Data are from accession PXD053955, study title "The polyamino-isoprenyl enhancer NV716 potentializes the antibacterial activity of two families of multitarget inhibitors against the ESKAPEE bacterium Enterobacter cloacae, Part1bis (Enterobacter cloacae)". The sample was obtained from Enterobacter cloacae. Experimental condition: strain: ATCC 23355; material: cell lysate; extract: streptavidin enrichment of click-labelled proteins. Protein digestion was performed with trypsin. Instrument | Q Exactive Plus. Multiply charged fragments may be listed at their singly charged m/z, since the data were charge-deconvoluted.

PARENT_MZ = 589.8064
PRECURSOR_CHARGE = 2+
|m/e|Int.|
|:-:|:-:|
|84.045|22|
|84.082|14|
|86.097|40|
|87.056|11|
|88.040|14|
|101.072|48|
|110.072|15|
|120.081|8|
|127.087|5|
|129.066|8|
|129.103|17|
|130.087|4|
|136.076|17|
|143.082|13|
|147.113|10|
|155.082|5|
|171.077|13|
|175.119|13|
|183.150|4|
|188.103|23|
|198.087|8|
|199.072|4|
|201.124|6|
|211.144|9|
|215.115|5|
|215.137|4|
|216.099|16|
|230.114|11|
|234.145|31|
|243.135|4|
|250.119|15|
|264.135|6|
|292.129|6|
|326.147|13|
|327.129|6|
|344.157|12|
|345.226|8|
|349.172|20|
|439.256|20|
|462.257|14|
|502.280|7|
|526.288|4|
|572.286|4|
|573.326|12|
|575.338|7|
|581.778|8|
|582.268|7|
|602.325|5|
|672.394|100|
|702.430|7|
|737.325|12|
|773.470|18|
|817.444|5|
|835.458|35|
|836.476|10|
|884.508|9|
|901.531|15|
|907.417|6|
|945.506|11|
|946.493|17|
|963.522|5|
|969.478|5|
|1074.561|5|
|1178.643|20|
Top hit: NTQYPLIDSK, high, 99%
Modified residues: none
Monoisotopic mass: 1177.5979 Da
Precursor mass error: +0.3 ppm
Explained intensity: 68%
Cleavages seen: 8 of 9
Protein's organism: Enterobacter cloacae
Peak labels:
immonium Q-NH3 84.045
immonium K-NH3 84.082
immonium L/I 86.097
a_1 87.056
immonium D 88.040
immonium Q 101.072
y_1-H2O 129.103
y_1-NH3 130.087
immonium Y 136.076
y_1 147.113
int PL-CO 183.150
a_2 188.103
b_2-H2O 198.087
b_2-NH3 199.072
int PL 211.144
b_2 216.099
int TQ 230.114
y_2 234.145
int QY-CO 264.135
int QY 292.129
b_3-H2O 326.147
b_3-NH3 327.129
b_3 344.157
y_3 349.172
int PLID 439.256
y_4 462.257
int PLIDS 526.288
y_5 575.338
y_6 672.394
y_7-H2O 817.444
y_7 835.458
y_8-H2O 945.506
y_8-NH3 946.493
y_8 963.522